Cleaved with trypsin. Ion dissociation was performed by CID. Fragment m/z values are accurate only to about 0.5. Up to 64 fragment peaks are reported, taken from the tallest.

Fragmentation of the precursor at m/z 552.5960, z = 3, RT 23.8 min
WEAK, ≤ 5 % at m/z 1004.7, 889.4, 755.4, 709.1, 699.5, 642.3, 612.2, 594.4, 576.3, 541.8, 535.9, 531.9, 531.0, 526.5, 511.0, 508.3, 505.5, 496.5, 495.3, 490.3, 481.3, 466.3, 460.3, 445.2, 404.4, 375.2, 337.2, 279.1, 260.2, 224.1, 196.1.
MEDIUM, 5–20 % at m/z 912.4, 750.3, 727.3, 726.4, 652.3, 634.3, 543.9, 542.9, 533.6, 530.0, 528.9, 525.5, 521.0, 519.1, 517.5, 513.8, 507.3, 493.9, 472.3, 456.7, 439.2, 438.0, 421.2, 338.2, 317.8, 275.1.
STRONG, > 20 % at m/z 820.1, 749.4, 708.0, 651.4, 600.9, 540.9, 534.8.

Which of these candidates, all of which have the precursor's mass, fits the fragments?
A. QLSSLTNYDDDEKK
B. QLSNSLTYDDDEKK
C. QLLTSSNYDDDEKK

Answer: C

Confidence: 99%
Fragment matches: 651.4 (y(11)^2+); 600.9 (y(10)^2+); 708.0 (y(12)^2+); 749.4 (y(6)); 472.3 (y(12)^3+); 726.4 (b(7)-H2O); 439.2 (b(4)-NH3); 456.7 (y(7)^2+); 513.8 (y(8)^2+); 275.1 (y(2)); 634.3 (y(5)); 912.4 (y(7)); 338.2 (b(3)-NH3); 519.1 (y(4)); 727.3 (b(7)-H2O 13C); 750.3 (y(6) 13C); 224.1 (b(2)-H2O); 404.4 (y(3))